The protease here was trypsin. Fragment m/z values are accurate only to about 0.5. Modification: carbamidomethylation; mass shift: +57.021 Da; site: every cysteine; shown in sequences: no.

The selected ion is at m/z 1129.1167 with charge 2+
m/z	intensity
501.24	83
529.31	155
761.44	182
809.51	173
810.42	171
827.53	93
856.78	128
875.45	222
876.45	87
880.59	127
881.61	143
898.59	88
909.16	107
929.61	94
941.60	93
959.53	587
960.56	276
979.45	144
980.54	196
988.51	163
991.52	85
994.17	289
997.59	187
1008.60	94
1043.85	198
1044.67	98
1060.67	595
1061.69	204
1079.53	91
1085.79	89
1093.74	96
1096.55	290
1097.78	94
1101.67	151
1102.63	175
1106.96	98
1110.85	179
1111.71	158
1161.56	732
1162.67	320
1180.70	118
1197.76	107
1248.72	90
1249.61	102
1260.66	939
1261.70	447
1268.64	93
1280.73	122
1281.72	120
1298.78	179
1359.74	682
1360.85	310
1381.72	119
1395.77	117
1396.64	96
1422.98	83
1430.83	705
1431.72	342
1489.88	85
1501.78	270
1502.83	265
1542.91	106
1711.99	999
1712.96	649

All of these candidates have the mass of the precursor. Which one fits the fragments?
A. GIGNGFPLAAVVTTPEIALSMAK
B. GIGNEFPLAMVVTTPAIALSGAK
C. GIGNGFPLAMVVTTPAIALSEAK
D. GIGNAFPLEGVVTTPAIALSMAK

Result: A, GIGNGFPLAAVVTTPEIALSMAK. The number of matched b and y ions is 18 for A, 5 for B, 8 for C and 1 for D.

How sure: near certain
Matched peaks:
1711.99 → y17
1260.66 → y12
1161.56 → y11
1430.83 → y14
1359.74 → y13
1712.96 → y17 isotope
1060.67 → y10
959.53 → y9
1261.70 → y12 isotope
1431.72 → y14 isotope
1162.67 → y11 isotope
1360.85 → y13 isotope
1096.55 → b12
960.56 → y9 isotope
1501.78 → y15
1502.83 → y15 isotope
1061.69 → y10 isotope
980.54 → b11-NH3
997.59 → b11
1298.78 → b14
809.51 → b9-H2O
529.31 → b6-NH3
979.45 → b11-H2O
856.78 → y17++
1280.73 → b14-H2O
1180.70 → b13-NH3
1395.77 → b15
1197.76 → b13
1396.64 → b15 isotope
827.53 → b9
1079.53 → b12-NH3
898.59 → b10